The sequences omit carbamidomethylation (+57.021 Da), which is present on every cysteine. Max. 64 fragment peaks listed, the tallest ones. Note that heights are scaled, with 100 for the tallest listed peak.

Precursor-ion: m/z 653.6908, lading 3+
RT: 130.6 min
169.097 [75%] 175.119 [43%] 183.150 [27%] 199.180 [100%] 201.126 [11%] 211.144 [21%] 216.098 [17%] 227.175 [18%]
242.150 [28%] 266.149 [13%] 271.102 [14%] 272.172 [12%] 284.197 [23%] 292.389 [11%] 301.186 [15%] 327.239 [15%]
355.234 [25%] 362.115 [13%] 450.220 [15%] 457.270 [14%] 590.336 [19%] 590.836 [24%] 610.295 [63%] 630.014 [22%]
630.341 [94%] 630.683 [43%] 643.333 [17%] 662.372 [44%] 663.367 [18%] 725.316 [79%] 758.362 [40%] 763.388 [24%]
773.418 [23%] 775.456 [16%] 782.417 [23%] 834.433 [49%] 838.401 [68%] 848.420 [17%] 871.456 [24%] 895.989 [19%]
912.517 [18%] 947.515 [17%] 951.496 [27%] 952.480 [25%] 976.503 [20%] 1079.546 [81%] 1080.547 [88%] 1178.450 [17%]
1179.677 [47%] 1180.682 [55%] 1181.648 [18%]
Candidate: APPLNTDAPGLHLVLTSDK
Confidence: fairly high
Chemical formula: C87H143N23O28
Monoisotopic mass: 1958.0473 Da
Bonds covered: 8 of 18
Observed mass: 1958.051 Da
Order taken from the database: L4-A8, P9-L11, V14-L15, T16-K19
Identified fragments:
  169.097 b2
  266.149 b3
  450.220 y4
  590.336 y11++
  590.836 y11++ isotope
  630.014 y18+++
  662.372 y6
  775.456 y7
  895.989 y17++
  912.517 y8
  1179.677 y11
  1180.682 y11 isotope

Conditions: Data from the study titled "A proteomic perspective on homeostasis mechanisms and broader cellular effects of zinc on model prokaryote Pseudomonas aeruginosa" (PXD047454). Origin (species): Pseudomonas aeruginosa PAO1. Recorded for this sample: material: cells; medium: M9 minimal medium; time: 16 h (mid-log phase). Protease used: trypsin. MS/MS acquired on Q Exactive.